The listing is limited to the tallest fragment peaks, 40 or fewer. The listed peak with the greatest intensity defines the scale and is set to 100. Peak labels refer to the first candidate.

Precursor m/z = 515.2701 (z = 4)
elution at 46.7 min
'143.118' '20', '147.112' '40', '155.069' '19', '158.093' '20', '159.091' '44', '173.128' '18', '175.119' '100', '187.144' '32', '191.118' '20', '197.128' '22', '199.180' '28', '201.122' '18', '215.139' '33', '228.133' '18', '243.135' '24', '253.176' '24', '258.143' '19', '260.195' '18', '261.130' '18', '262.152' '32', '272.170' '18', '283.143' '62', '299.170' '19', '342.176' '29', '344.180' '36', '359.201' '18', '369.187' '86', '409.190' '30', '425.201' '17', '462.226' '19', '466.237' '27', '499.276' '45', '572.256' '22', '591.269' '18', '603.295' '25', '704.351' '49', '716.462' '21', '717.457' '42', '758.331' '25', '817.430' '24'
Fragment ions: 158.093: y1-NH3, 159.091: immonium W, 175.119: y1, 258.143: int. LSG, 409.190: b3, 466.237: y4, 572.256: b4, 603.295: y5, 704.351: y6, 758.331: b5, 817.430: y7
Top candidate: RHDYWLLSGIITHGYAR
Estimated confidence: high, 99%
PTMs: none
Chemical formula: C95H140N28O24
Calculated mass: 2057.0595 Da
Precursor mass error: -4.0 ppm
Share of listed intensity explained: 32%
Bond coverage: 8 of 16
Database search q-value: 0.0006
Order not fixed by the main ion series: R1-D3, L6-I10, G14-A16

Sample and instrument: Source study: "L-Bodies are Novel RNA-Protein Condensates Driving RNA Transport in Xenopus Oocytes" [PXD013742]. Taxonomy: Xenopus laevis. Recorded for this sample: material: oocyte lysate, cross-linked, size-exclusion void-volume fractions; time: stage II oocyte. Enzyme used for proteolysis: trypsin. Data were collected on Q Exactive.